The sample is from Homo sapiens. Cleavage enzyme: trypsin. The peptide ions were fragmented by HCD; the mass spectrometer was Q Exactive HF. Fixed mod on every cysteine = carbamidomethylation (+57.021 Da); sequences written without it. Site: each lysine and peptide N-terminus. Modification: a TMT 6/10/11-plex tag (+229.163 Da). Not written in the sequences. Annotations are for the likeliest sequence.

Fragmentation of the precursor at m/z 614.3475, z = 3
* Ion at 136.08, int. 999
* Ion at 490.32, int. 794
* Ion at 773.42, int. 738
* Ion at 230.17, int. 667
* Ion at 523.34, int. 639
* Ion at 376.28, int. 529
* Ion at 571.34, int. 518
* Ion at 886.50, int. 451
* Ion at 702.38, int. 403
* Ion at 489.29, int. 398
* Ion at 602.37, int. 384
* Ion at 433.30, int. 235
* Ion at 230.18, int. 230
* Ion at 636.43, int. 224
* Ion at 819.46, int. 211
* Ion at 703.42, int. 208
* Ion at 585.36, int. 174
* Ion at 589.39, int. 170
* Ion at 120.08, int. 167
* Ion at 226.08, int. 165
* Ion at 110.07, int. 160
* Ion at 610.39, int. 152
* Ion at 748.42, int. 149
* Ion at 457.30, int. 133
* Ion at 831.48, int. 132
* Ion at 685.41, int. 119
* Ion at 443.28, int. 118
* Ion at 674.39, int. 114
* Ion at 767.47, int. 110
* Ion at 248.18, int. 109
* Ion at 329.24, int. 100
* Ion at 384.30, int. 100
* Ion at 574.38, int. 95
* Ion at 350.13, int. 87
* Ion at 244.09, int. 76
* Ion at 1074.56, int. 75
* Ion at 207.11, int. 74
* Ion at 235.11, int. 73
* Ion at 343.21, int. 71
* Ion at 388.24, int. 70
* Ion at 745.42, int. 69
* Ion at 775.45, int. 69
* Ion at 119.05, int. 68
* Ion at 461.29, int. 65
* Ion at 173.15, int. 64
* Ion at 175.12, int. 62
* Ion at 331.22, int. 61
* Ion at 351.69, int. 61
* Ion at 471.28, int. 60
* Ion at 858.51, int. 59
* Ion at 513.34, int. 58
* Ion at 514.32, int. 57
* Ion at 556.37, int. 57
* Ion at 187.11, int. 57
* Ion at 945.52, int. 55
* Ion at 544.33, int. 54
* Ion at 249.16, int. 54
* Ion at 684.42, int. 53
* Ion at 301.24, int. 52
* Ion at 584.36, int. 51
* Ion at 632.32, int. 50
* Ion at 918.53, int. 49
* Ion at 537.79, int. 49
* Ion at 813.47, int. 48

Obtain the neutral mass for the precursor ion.
Multiplying (m/z − 1.00728) by 3 gives a neutral mass of 1840.021 Da.

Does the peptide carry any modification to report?
No modifications to list.

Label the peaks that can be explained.
imm(F) at 120.08 | whole tag at 230.17 | b(1) at 331.22 | y(1) at 376.28 | b(2) at 388.24 | a(3) at 461.29 | b(3)-H2O at 471.28 | b(3) at 489.29 | y(2) at 523.34 | a(4) at 574.38 | b(4)-H2O at 584.36 | b(4) at 602.37 | y(3) at 636.43 | b(5)-H2O at 685.41 | b(5) at 703.42 | y(4) at 767.47 | b(6)-H2O at 813.47 | b(6) at 831.48 | b(7) at 945.52 | b(8) at 1074.56

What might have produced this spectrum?
TGTLTQNEMIFK - near certain, 99%

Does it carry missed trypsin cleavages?
Missed sites: 0.

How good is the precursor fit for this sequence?
The m/z calculates to 614.3463, so the error is +2.0 ppm.

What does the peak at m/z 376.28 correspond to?
m/z 376.28 corresponds to y(1), i.e. the last residue (K), charge 1+.